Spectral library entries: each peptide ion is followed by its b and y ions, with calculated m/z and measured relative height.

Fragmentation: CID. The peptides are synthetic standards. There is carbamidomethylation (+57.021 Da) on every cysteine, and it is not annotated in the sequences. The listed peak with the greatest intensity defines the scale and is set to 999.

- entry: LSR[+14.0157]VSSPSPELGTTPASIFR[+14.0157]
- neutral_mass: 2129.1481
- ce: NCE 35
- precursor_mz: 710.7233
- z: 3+
# m/z	интенсивность	отнесение
336.203	20	y2
352.708	80	y6^2
403.232	40	y7^2
449.287	20	y3
463.259	10	b9^2
470.309	10	b4
482.267	20	y9^2
527.780	160	b10^2
536.319	40	y4
538.809	40	y10^2
557.341	50	b5
584.322	270	b11^2
603.330	10	y11^2
607.356	40	y5
612.833	180	b12^2
644.373	110	b6
651.856	230	y12^2
663.357	220	b13^2
695.372	330	y13^2
704.409	999	y6
741.425	10	b7
743.899	50	y14^2
787.415	20	y15^2
797.925	30	b16^2
805.457	200	y7
828.457	250	b8
830.931	30	y16^2
841.441	20	b17^2
880.465	30	y17^2
897.983	20	b18^2
906.504	150	y8
963.526	310	y9
965.523	50	y18^2
971.518	10	b19^2
1054.553	110	b10
1076.610	40	y10
1167.637	60	b11
1224.658	30	b12
1426.754	30	b14

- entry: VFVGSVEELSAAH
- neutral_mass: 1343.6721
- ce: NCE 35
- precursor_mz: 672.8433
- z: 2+
# m/z	интенсивность	отнесение
227.114	30	y2
247.144	290	b2
298.151	140	y3
346.213	150	b3
385.183	270	y4
403.234	60	b4
428.214	10	y8^2
471.730	130	y9^2
490.266	60	b5
498.267	170	y5
500.241	20	y10^2
549.775	999	y11^2
589.334	170	b6
623.309	230	y12^2
627.310	280	y6
718.377	80	b7
756.352	699	y7
847.420	90	b8
855.421	360	y8
942.453	280	y9
960.504	200	b9
999.474	959	y10
1047.536	140	b10
1098.543	569	y11
1118.573	30	b11
1189.610	80	b12
1245.611	10	y12

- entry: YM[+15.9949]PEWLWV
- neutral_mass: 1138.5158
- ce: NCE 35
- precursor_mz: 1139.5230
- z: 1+
# m/z	интенсивность	отнесение
537.201	20	b4
603.329	20	y4
723.281	170	b5
829.424	529	y6
836.365	819	b6
1022.444	999	b7

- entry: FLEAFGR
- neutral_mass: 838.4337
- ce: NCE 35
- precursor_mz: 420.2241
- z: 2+
# m/z	интенсивность	отнесение
232.140	40	y2
261.160	440	b2
346.690	10	y6^2
379.209	100	y3
390.202	110	b3
450.246	230	y4
461.239	60	b4
579.289	999	y5
608.308	20	b5
692.373	30	y6

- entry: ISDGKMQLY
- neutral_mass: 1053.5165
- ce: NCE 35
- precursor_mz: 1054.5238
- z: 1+
# m/z	интенсивность	отнесение
373.172	30	b4
501.267	140	b5
632.307	190	b6
682.359	20	y5
739.381	140	y6
760.366	300	b7
854.408	90	y7
873.450	999	b8
941.440	20	y8

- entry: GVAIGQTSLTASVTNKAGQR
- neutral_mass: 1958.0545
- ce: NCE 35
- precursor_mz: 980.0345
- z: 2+
# m/z	интенсивность	отнесение
303.178	10	y2
341.218	20	b4
360.199	120	y3
398.240	20	b5
431.236	190	y4
526.298	30	b6
559.331	110	y5
566.807	20	y11^2
623.349	20	y12^2
627.346	50	b7
666.865	60	y13^2
673.374	190	y6
714.378	50	b8
717.389	100	y14^2
774.422	659	y7
781.418	120	y15^2
800.439	80	b17^2
809.929	370	y16^2
827.462	70	b9
828.949	40	b18^2
866.471	340	y17^2
873.490	260	y8
892.979	110	b19^2
901.990	619	y18^2
928.510	90	b10
951.524	40	y19^2
960.522	769	y9
999.547	30	b11
1031.559	659	y10
1086.579	20	b12
1132.607	999	y11
1185.647	30	b13
1245.691	350	y12
1286.695	20	b14
1332.723	629	y13
1400.738	20	b15
1433.771	470	y14
1528.833	40	b16
1561.829	80	y15
1599.870	120	b17
1618.851	290	y16
1656.891	10	b18
1731.935	10	y17
1784.950	60	b19
1802.972	10	y18

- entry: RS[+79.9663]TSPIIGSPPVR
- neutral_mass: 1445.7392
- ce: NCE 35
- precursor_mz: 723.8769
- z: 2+
# m/z	интенсивность	отнесение
306.677	20	y6^2
324.107	200	b2
363.219	40	y7^2
371.240	90	y3
418.207	30	b7^2
425.154	10	b3
446.718	60	b8^2
468.293	999	y4
512.186	150	b4
538.760	10	b10^2
555.325	170	y5
562.327	10	y11^2
587.287	40	b11^2
609.239	270	b5
612.346	549	y6
636.821	60	b12^2
645.826	110	y12^2
835.407	340	b7
838.515	20	y8
892.429	40	b8
935.567	949	y9
979.461	180	b9
1022.599	140	y10
1123.647	310	y11
1173.566	20	b11
1272.635	60	b12
1290.645	90	y12

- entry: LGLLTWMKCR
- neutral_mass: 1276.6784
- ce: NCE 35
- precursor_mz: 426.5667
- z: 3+
# m/z	интенсивность	отнесение
171.113	50	b2
284.197	30	b3
390.686	30	y5^2
397.281	10	b4
441.210	120	y6^2
497.752	200	y7^2
498.329	150	b5
554.294	360	y8^2
582.804	999	y9^2

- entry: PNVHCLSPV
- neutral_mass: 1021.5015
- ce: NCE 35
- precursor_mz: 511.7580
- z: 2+
# m/z	интенсивность	отнесение
212.103	30	b2
215.139	809	y2
302.171	230	y3
311.171	30	b3
361.176	50	b6^2
404.692	40	b7^2
415.255	20	y4
448.230	140	b4
453.219	290	b8^2
463.232	30	y8^2
575.286	70	y5
608.261	60	b5
712.345	40	y6
721.345	310	b6
808.377	999	b7
811.413	20	y7

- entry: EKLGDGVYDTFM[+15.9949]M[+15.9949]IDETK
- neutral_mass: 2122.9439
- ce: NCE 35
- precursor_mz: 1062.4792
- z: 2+
# m/z	интенсивность	отнесение
371.229	115	b3
377.203	115	y3
428.250	77	b4
492.230	115	y4
543.277	269	b5
574.254	38	y9^2
605.314	115	y5
686.808	38	b12^2
699.367	115	b7
713.299	77	y11^2
752.349	115	y6
762.833	38	y12^2
791.344	115	y13^2
816.868	192	b14^2
848.858	115	y14^2
862.430	115	b8
874.381	77	b15^2
877.368	77	y15^2
899.385	653	y7
933.910	346	y16^2
938.903	307	b16^2
977.457	577	b9
989.426	807	b17^2
997.958	692	y17^2
1046.453	269	y8
1078.505	77	b10
1147.501	615	y9
1225.573	77	b11
1262.528	307	y10
1372.609	115	b12
1425.591	577	y11
1519.644	77	b13
1524.660	77	y12
1581.681	999	y13
1632.728	115	b14
1696.708	77	y14
1747.755	192	b15
1753.729	154	y15
1866.814	77	y16
1876.798	77	b16
1977.846	38	b17

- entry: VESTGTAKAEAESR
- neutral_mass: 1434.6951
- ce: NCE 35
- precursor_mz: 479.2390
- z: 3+
# m/z	интенсивность	отнесение
229.118	100	b2
262.151	20	y2
391.194	20	y3
462.231	20	y4
510.259	70	y10^2
560.783	60	y11^2
604.299	999	y12^2
662.310	10	y6
668.821	80	y13^2